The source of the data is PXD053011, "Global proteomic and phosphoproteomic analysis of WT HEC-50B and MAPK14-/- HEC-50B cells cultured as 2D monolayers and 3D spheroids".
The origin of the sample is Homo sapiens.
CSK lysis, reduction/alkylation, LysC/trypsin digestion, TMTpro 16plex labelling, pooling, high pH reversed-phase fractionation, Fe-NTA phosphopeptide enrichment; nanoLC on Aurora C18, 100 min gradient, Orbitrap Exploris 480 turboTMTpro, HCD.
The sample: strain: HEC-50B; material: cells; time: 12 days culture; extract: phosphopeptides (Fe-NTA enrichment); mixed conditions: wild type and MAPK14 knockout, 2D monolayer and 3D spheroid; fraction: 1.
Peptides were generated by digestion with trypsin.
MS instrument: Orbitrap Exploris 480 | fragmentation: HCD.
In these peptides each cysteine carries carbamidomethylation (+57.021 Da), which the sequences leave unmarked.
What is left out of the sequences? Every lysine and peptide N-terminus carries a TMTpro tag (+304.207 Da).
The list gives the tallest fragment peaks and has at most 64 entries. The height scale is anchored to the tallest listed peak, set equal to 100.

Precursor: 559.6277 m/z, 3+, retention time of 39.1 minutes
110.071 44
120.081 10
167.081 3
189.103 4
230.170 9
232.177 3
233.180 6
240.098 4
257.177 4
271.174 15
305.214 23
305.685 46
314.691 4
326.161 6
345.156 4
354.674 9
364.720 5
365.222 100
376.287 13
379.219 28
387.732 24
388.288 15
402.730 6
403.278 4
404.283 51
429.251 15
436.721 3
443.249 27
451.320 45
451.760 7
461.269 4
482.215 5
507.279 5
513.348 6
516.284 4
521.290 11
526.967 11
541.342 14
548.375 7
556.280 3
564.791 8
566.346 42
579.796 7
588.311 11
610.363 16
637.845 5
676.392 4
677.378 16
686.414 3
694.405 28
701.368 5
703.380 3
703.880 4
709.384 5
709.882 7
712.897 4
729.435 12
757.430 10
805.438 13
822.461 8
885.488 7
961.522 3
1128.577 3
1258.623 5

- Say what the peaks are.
  404.28 (b1) | 305.69 (b3-H3PO4²⁺) | 451.32 (y1) | 110.07 (imm H) | 566.35 (y2) | 694.41 (y3) | 379.22 (b4-H3PO4²⁺) | 443.25 (b5-H3PO4²⁺) | 305.21 (intact tag) | 610.36 (b3-H3PO4) | 677.38 (y3-NH3) | 271.17 (b2²⁺) | 541.34 (b2) | 376.29 (a1) | 805.44 (y4-NH3) | 588.31 (y7-H3PO4²⁺) | 526.97 (p-H3PO4³⁺) | 757.43 (b4-H3PO4) | 120.08 (imm F) | 354.67 (b3²⁺) | 564.79 (b7-H3PO4²⁺) | 822.46 (y4) | 885.49 (b5-H3PO4) | 513.35 (a2) | 402.73 (y4-H2O²⁺) | 507.28 (b6-H3PO4²⁺) | 676.39 (y3-H2O) | 1128.58 (b7-H3PO4)

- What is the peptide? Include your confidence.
  VHS(ph)FQQDK
Match confidence: 99%
Runners-up: none found

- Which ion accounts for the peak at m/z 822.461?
  m/z 822.461 is identified as y4, representing the last 4 residues (QQDK), charge 1+.

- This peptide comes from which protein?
  Treslin (TICRR, Q7Z2Z1), residues 1043 to 1050.

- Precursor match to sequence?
  The expected m/z is 559.6266, making the error +1.9 ppm.